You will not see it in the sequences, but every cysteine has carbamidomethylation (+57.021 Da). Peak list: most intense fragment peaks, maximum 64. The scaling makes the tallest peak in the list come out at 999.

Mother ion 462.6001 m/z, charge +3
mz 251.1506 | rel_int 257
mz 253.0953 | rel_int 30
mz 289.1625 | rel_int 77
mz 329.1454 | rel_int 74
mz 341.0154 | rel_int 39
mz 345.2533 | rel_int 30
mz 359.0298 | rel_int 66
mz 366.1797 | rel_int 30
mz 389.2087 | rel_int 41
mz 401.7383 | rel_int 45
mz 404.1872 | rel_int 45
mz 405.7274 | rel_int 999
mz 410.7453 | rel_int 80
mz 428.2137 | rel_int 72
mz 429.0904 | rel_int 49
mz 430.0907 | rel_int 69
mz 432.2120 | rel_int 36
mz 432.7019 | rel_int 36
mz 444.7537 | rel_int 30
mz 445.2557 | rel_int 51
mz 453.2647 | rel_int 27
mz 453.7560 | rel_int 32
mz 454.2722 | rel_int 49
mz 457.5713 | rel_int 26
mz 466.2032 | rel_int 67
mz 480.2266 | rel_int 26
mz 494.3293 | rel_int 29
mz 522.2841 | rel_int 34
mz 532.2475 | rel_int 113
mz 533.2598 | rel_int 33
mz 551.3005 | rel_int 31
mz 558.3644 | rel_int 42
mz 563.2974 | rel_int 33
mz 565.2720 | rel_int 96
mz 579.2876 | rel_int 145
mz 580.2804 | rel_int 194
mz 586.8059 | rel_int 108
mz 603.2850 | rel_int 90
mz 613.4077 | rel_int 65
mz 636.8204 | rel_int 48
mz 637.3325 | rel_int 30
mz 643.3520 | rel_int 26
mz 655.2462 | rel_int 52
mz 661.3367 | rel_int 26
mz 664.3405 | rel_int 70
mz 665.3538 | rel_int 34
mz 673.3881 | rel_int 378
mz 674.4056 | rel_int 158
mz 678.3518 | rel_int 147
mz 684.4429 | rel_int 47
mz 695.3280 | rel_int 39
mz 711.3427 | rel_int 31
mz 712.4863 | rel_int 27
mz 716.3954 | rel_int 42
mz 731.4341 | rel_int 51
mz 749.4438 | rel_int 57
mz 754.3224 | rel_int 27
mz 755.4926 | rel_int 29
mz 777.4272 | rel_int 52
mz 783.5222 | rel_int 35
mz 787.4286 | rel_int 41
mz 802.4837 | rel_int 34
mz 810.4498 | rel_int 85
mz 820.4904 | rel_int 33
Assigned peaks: 532.25 y6, 603.29 y7, 289.16 y3, 329.15 y8-NH3^2, 428.21 y10-NH3^2, 613.41 b6, 404.19 y4, 783.52 b8
Proposed peptide: KKGVTVVAAAGN(deam)GGR, 35%
Measured neutral mass: 1384.778 Da

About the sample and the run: Sample: Myxococcus xanthus. Recorded for this sample: material: cells; treatment: biotin 100 µM and cephalexin 35 µg/ml; time: 4 h; medium: 1% CTT liquid medium; extract: streptavidin enrichment of biotinylated proteins, on-bead tryptic digest. The sample was digested using trypsin. How were the spectra acquired? On Orbitrap Exploris 480, using HCD.